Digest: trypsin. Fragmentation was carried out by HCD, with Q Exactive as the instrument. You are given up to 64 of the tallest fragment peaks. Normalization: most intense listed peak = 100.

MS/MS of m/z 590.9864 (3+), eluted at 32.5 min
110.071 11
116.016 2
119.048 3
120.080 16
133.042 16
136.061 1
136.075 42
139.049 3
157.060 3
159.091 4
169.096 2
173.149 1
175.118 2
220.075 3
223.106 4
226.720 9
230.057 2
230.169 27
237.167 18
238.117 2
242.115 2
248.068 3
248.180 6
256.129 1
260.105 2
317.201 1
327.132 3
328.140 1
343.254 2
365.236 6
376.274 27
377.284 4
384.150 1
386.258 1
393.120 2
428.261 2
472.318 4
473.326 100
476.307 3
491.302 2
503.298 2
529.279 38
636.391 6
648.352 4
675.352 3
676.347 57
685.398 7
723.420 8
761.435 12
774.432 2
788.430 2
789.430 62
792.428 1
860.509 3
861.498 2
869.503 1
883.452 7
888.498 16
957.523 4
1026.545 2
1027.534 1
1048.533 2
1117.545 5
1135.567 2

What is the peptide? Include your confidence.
{"[+229.1629]-PSDFLVC[+57.0215]SYPK[+229.1629]": "99%"}

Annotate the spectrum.
120.08 is imm(F); 133.04 is imm(C(cam)); 136.08 is imm(Y); 220.08 is int C[+57.0215]S-CO; 230.06 is int C[+57.0215]S-H2O; 230.17 is intact tag; 237.17 is y2++; 248.07 is int C[+57.0215]S; 260.11 is int VC[+57.0215]; 376.27 is y1; 386.26 is a2; 473.33 is y2; 529.28 is b3; 636.39 is y3; 648.35 is a4; 676.35 is b4; 723.42 is y4; 761.44 is a5; 789.43 is b5; 860.51 is a6; 861.50 is a6 13C; 883.45 is y5; 888.50 is b6; 1048.53 is b7; 1117.55 is b8-H2O; 1135.57 is b8

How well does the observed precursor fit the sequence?
The theoretical m/z is 590.9882, which gives an error of -3.1 ppm.

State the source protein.
Cytosolic sulfotransferase 18 (SOT18, Q9C9C9), residues 83 to 93; the same sequence is also encoded elsewhere (other genes: 4).

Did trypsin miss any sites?
None.

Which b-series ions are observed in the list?
b3, b4, b5, b6, b7 and b8.